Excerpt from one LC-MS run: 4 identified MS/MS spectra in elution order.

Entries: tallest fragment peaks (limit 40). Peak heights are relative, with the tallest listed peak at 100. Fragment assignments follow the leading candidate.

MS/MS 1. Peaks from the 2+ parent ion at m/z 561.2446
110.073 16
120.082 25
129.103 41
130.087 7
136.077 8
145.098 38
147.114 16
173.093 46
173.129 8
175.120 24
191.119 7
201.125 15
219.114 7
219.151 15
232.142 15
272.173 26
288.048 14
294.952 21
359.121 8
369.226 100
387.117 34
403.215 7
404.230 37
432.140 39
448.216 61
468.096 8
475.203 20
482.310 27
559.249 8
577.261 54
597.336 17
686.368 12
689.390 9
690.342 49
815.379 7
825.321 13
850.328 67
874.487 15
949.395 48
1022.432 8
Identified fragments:
448.216: y4
577.261: y5
690.342: y6
175.120: y1
232.142: y2
559.249: y5-H2O
Suggested sequence: [+43.0058]-Q[+0.9840]VC[+57.0215]LESEGR - 85% or [+43.0058]-QVC[+57.0215]LESEGR as its M+1 isotope - 5%
Measured neutral mass: 1120.475 Da | Order not shown by the fragments: Q1-C3, S6-E7

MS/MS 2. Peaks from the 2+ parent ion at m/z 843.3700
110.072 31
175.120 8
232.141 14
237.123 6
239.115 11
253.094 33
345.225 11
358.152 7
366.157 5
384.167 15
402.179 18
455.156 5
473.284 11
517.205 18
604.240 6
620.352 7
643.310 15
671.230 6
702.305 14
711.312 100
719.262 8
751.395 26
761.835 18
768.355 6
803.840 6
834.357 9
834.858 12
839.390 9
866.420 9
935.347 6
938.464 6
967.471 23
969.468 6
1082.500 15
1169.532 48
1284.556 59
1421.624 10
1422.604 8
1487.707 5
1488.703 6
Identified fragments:
711.312: y12²⁺
1284.556: y11
1169.532: y10
253.094: internal-HD
110.072: immonium H
751.395: y6
967.471: y8
761.835: y13²⁺
517.205: b4
402.179: b3
1082.500: y9
384.167: b3-H2O
702.305: y12-H2O²⁺
232.141: y2
834.858: precursor-NH3²⁺
345.225: y3
239.115: internal-TH
473.284: y4
1421.624: y12
834.357: precursor-H2O²⁺
866.420: y7
719.262: b6
175.120: y1
620.352: y5
237.123: a2
935.347: b8
604.240: b5
455.156: internal-HDSN[+0.9840]
Suggested sequence: YTHDSN[+0.9840]TDMFQIGR - 99%
Measured neutral mass: 1684.725 Da | Order not shown by the fragments: none

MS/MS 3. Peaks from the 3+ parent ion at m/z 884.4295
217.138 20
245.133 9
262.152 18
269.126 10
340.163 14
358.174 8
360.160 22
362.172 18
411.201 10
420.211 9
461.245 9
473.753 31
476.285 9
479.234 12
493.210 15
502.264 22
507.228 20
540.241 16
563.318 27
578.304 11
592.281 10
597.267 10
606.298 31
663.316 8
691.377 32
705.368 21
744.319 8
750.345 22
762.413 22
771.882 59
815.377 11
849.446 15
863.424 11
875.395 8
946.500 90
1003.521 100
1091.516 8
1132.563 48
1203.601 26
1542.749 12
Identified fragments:
1003.521: y10
946.500: y9
771.882: y17²⁺
1132.563: y11
691.377: y6
606.298: b5
473.753: y9²⁺
563.318: y5
1203.601: y12
360.160: b3
502.264: y10²⁺
762.413: y7
705.368: b6
217.138: a2
507.228: b4
362.172: internal-DFV
262.152: y2
849.446: y8
340.163: internal-PGGGA
479.234: a4
1542.749: y17
578.304: a5
269.126: internal-PGGG
411.201: internal-PGGGAA
461.245: internal-DFVV
476.285: y4
245.133: b2
1091.516: b10-H2O
Suggested sequence: MIDFVVTDTSPGGGAAEGPSAQSTISR - 99%
Measured neutral mass: 2650.267 Da | Order not shown by the fragments: M1-I2, T7-S10, P11-A15, T24-I25, S26-R27

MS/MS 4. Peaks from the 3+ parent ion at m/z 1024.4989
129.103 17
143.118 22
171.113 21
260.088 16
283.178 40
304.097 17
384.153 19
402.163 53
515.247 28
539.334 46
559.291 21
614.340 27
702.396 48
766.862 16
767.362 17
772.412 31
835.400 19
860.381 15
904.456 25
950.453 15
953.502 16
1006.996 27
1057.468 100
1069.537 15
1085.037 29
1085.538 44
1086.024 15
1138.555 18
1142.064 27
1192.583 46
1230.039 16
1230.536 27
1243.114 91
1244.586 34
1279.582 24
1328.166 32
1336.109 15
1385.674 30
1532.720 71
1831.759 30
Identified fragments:
1243.114: y24²⁺
1532.720: y15
1192.583: y23²⁺
1085.538: y21²⁺ iso1
1328.166: y26²⁺
772.412: y7
1385.674: y27²⁺
1085.037: y21²⁺
1142.064: y22²⁺
614.340: y5
1006.996: y19²⁺
143.118: a2
171.113: b2
835.400: y16²⁺
767.362: y15²⁺ iso1
304.097: internal-MDG
766.862: y15²⁺
950.453: y18²⁺
Suggested sequence: GLMDGLTTNGVLVMHPAGGFSEDSAPGVWR - 90%
Measured neutral mass: 3070.475 Da | Order not shown by the fragments: G1-L2, G5-L6, G10-V11, V13-M14, P16-D23, S24-A25, P26-R30

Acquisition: The biological source of the sample is Homo sapiens. Tandem mass spectra were obtained by HCD.